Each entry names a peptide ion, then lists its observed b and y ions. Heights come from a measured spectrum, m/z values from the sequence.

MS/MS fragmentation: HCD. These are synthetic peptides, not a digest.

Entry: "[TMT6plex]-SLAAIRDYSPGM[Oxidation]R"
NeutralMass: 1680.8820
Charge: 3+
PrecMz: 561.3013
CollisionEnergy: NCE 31
masses: [175.1190, 238.6179, 282.1339, 317.2022, 379.1758, 421.2765, 430.2863, 476.2286, 478.7899, 501.3234, 560.3217, 563.2606, 572.3605, 603.8376, 626.8088, 652.3640, 680.8748, 683.3508, 685.4446, 726.3239, 754.3925, 841.3509]
heights: [61, 6, 5, 11, 4, 43, 70, 31, 96, 31, 19, 19, 93, 98, 6, 6, 100, 7, 27, 27, 53, 26]
label: ["y1+", "y4++", "y5++", "b1+", "y3+", "b6++", "b2+", "y4+", "b7++", "b3+", "b8++", "y5+", "b4+", "b9++", "y11++", "b10++", "b11++", "y12++", "b5+", "y6+", "b12++", "y7+"]

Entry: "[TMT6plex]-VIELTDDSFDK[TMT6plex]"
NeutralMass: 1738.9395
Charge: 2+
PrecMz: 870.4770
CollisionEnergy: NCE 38
masses: [329.2386, 376.2757, 442.3227, 491.3027, 571.3653, 638.3711, 684.4493, 725.4031, 785.4970, 840.4301, 900.5240, 955.4570, 1015.5509, 1056.5046, 1102.5829, 1169.5887, 1298.6313, 1364.6783, 1411.7155]
heights: [91, 100, 35, 17, 62, 9, 19, 38, 6, 20, 14, 8, 14, 13, 4, 9, 7, 7, 8]
label: ["b1+", "y1+", "b2+", "y2+", "b3+", "y3+", "b4+", "y4+", "b5+", "y5+", "b6+", "y6+", "b7+", "y7+", "b8+", "y8+", "y9+", "b10+", "y10+"]

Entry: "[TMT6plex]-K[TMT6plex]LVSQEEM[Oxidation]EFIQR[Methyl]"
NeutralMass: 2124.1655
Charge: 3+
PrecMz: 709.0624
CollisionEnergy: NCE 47
masses: [189.1346, 294.2177, 317.1932, 350.7597, 400.2939, 443.8099, 507.8392, 572.3605, 577.3456, 587.4281, 636.8818, 700.5121, 706.3882, 799.5806, 886.6126, 1014.6712, 1143.7137, 1272.7563]
heights: [100, 79, 17, 69, 53, 36, 38, 44, 20, 26, 37, 11, 11, 9, 4, 2, 3, 1]
label: ["y1+", "b1++", "y2+", "b2++", "b3++", "b4++", "b5++", "b6++", "y4+", "b1+", "b7++", "b2+", "y5+", "b3+", "b4+", "b5+", "b6+", "b7+"]

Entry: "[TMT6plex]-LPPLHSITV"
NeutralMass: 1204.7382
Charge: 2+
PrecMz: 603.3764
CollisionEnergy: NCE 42
masses: [110.0706, 219.1339, 343.2543, 394.2550, 437.7710, 440.3070, 537.3598, 650.4438, 787.5027, 863.4985]
heights: [100, 7, 63, 25, 22, 13, 2, 76, 1, 1]
label: ["imm(H)", "y2+", "b1+", "b5++", "b6++", "b2+", "b3+", "b4+", "b5+", "y8+"]

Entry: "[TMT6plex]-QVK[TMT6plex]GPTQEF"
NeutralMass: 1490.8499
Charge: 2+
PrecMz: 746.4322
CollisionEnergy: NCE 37
masses: [166.0863, 358.2288, 436.2919, 457.2972, 484.8183, 535.3422, 599.3714, 621.2878, 663.8927, 678.3093, 814.5551, 871.5765, 1035.5673, 1069.6770, 1134.6356]
heights: [12, 92, 43, 44, 10, 63, 100, 11, 97, 12, 28, 18, 59, 8, 43]
label: ["y1+", "b1+", "b4++", "b2+", "b5++", "b6++", "b7++", "y5+", "b8++", "y6+", "b3+", "b4+", "y7+", "b6+", "y8+"]

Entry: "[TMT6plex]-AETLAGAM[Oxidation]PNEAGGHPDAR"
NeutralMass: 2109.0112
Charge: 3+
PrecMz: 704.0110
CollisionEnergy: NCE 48
masses: [175.1190, 181.0951, 246.1561, 298.1510, 301.2073, 361.1830, 430.2499, 458.2358, 531.2976, 595.2947, 644.3817, 652.3162, 709.3376, 715.4188, 772.4402, 780.3748, 843.4774, 909.4173, 1023.4603, 1120.5131]
heights: [20, 4, 100, 2, 16, 3, 34, 16, 67, 3, 55, 3, 9, 32, 61, 9, 17, 3, 2, 4]
label: ["y1+", "y3++", "y2+", "y5++", "b1+", "y3+", "b2+", "y4+", "b3+", "y5+", "b4+", "y6+", "y7+", "b5+", "b6+", "y8+", "b7+", "y9+", "y10+", "y11+"]

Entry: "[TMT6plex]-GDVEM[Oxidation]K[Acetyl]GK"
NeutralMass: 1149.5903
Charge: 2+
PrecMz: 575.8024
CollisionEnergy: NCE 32
masses: [147.1128, 204.1343, 374.2398, 402.2186, 501.2870, 521.2752, 630.3297, 749.3862, 777.3651, 947.4705, 1004.4920]
heights: [38, 90, 53, 50, 37, 20, 100, 13, 32, 28, 23]
label: ["y1+", "y2+", "y3+", "b2+", "b3+", "y4+", "b4+", "y6+", "b5+", "b6+", "b7+"]

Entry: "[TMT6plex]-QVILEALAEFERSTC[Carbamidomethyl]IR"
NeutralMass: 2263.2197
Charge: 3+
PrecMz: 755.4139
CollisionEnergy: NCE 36
masses: [120.0811, 175.1190, 288.2030, 358.2288, 396.7109, 448.2337, 457.2972, 461.2322, 534.7664, 549.2814, 570.3813, 599.2877, 634.8062, 636.3134, 683.4653, 726.8668, 791.3881, 792.4145, 812.5079, 814.9641, 847.9302, 858.4801, 883.5450, 904.4722, 909.0040, 954.0064, 989.0193, 996.6291, 1045.5613, 1067.6663, 1196.7089, 1268.6052, 1472.8198]
heights: [21, 77, 5, 63, 41, 6, 56, 3, 61, 8, 64, 7, 7, 29, 49, 69, 13, 10, 74, 12, 38, 4, 100, 75, 9, 86, 36, 25, 33, 14, 23, 3, 4]
label: ["imm(F)", "y1+", "y2+", "b1+", "y6++", "y3+", "b2+", "y7++", "y8++", "y4+", "b3+", "y9++", "y10++", "y5+", "b4+", "y12++", "y13++", "y6+", "b5+", "b12++", "y14++", "b13++", "b6+", "y15++", "b14++", "y16++", "b15++", "b7+", "b16++", "b8+", "b9+", "y10+", "b11+"]

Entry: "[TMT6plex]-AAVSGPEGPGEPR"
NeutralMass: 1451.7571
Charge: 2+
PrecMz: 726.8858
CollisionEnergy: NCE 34
masses: [175.1190, 272.1717, 301.2073, 372.2444, 471.3128, 555.2885, 558.3448, 612.3100, 615.3663, 838.4053, 841.4617, 895.4268, 898.4832, 982.4589, 1052.5574, 1081.5272, 1152.5643, 1181.6000]
heights: [8, 100, 24, 31, 24, 3, 10, 22, 9, 3, 11, 4, 6, 9, 2, 4, 6, 12]
label: ["y1+", "y2+", "b1+", "b2+", "b3+", "y5+", "b4+", "y6+", "b5+", "y8+", "b7+", "y9+", "b8+", "y10+", "b10+", "y11+", "y12+", "b11+"]

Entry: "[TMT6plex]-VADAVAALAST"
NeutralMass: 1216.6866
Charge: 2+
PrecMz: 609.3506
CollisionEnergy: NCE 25
masses: [120.0655, 207.0975, 278.1347, 391.2187, 515.3027, 586.3398, 685.4082, 756.4453, 827.4824, 940.5665, 1011.6036]
heights: [2, 13, 4, 4, 2, 4, 16, 24, 100, 31, 25]
label: ["y1+", "y2+", "y3+", "y4+", "b3+", "b4+", "b5+", "b6+", "b7+", "b8+", "b9+"]

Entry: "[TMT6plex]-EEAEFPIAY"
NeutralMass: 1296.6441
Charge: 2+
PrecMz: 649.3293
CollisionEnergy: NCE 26
masses: [182.0812, 253.1183, 463.2551, 559.2925, 610.3235, 688.3351, 835.4035, 932.4563, 1045.5403, 1116.5775]
heights: [10, 14, 9, 2, 1, 24, 100, 3, 32, 6]
label: ["y1+", "y2+", "y4+", "b3+", "y5+", "b4+", "b5+", "b6+", "b7+", "b8+"]

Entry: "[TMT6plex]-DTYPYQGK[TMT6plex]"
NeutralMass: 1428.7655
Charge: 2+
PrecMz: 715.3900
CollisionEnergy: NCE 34
masses: [345.1971, 376.2757, 411.2396, 433.2972, 446.2448, 492.7712, 561.3558, 609.3082, 724.4191, 821.4719, 869.4243, 984.5352, 997.4828, 1054.5043, 1085.5829]
heights: [52, 17, 5, 44, 56, 3, 23, 71, 13, 100, 10, 15, 9, 3, 15]
label: ["b1+", "y1+", "y5++", "y2+", "b2+", "y6++", "y3+", "b3+", "y4+", "y5+", "b5+", "y6+", "b6+", "b7+", "y7+"]

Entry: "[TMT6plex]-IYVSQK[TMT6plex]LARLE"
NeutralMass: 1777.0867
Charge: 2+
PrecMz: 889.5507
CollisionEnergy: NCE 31
masses: [343.2543, 417.2456, 488.2827, 506.3176, 543.8453, 587.3613, 601.3668, 605.3860, 636.8955, 645.9129, 681.4315, 692.4180, 718.4271, 759.4821, 816.0240, 820.4766, 958.6247, 1086.6832, 1173.7153, 1177.7345, 1272.7837, 1290.8186, 1361.8557, 1435.8470]
heights: [91, 13, 11, 38, 3, 5, 10, 33, 5, 6, 7, 9, 19, 100, 69, 5, 7, 4, 19, 5, 13, 3, 2, 25]
label: ["b1+", "y3+", "y4+", "b2+", "y7++", "y8++", "y5+", "b3+", "y9++", "b7++", "b8++", "b4+", "y10++", "b9++", "b10++", "b5+", "y6+", "y7+", "y8+", "b6+", "y9+", "b7+", "b8+", "y10+"]

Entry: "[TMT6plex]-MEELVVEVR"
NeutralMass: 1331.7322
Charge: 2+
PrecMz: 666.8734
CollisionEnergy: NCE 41
masses: [175.1190, 274.1874, 361.2107, 403.2299, 490.2533, 502.2984, 601.3668, 619.2959, 714.4509, 732.3799, 831.4484, 843.4935, 930.5168, 972.5360, 1059.5593]
heights: [73, 100, 15, 4, 18, 7, 7, 68, 15, 89, 67, 15, 23, 12, 13]
label: ["y1+", "y2+", "b1+", "y3+", "b2+", "y4+", "y5+", "b3+", "y6+", "b4+", "b5+", "y7+", "b6+", "y8+", "b7+"]